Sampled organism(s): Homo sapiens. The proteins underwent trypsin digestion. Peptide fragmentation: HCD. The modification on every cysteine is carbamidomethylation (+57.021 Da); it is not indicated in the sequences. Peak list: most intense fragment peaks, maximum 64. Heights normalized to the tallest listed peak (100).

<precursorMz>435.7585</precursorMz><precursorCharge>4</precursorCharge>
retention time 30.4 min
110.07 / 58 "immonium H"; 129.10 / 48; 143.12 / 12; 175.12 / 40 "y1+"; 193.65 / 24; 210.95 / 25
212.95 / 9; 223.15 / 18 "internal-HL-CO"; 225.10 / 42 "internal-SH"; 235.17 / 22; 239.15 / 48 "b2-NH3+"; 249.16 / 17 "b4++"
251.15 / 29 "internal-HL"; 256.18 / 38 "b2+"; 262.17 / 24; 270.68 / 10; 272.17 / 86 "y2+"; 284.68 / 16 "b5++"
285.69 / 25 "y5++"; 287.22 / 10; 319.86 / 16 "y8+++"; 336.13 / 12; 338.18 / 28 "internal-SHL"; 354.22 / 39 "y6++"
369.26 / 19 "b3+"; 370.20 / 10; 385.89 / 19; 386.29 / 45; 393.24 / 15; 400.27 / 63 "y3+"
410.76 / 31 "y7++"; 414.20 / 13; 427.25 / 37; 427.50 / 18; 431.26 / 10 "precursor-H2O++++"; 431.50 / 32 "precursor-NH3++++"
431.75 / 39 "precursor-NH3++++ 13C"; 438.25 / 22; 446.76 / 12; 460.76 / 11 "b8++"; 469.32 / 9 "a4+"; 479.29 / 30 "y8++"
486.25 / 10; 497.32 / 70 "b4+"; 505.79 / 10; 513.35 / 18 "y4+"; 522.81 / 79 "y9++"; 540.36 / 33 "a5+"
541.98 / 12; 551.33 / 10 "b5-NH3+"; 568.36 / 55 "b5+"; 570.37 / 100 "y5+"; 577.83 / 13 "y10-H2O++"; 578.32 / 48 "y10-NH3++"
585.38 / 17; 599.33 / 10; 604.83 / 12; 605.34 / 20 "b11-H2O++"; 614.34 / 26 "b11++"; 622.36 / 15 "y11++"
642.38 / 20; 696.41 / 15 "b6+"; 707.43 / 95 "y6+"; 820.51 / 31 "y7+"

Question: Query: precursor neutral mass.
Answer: 1739.005 Da; that is (m/z − 1.00728) times 4.

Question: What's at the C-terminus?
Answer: R, arginine.

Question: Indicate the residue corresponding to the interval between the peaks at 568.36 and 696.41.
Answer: The observed gap, 128.05, agrees with the residue mass of glutamine (Q), 128.06.

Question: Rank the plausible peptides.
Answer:
1. VRLQAQSHLHGIKPR, 0.99